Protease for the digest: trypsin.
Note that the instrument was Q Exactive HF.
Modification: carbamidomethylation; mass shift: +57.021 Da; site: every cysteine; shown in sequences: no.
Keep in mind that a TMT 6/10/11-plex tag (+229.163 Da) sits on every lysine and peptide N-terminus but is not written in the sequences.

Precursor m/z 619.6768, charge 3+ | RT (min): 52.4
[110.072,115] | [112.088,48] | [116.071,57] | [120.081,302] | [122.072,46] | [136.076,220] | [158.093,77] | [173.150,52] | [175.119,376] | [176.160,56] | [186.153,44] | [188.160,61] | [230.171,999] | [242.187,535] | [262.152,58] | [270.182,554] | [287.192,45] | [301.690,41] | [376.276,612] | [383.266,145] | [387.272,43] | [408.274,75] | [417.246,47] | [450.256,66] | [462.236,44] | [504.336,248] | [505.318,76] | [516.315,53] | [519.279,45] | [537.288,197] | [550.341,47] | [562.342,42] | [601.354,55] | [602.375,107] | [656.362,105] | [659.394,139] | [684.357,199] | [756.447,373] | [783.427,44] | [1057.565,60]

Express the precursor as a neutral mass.
1856.009 Da [(m/z − 1.00728) × 3].

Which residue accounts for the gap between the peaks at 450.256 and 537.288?
Measured gap 87.032 versus residue mass 87.032: a match to serine (S).

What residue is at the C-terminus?
The residue is arginine (R).

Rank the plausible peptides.
GYSFVTTAEREIVR (confidence 99%)

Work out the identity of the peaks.
175.119 y1; 387.272 y3; 516.315 y4; 287.192 b1; 450.256 b2; 537.288 b3; 684.357 b4; 783.427 b5; 158.093 y1-NH3; 1057.565 y9-NH3; 519.279 b3-H2O; 656.362 a4; 112.088 immonium R-NH3; 120.081 immonium F; 136.076 immonium Y; 230.171 whole tag

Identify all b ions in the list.
b1, b2, b3, b4 and b5.

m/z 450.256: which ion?
m/z 450.256 is b2: the first 2 residues (GY), charge 1+.

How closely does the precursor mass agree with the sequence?
theoretical_mz=619.6738; error=+4.9 ppm.

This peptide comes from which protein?
Actin, alpha skeletal muscle (Acta1, P68134), residues 199 to 212; number of other genes with the same peptide: 4.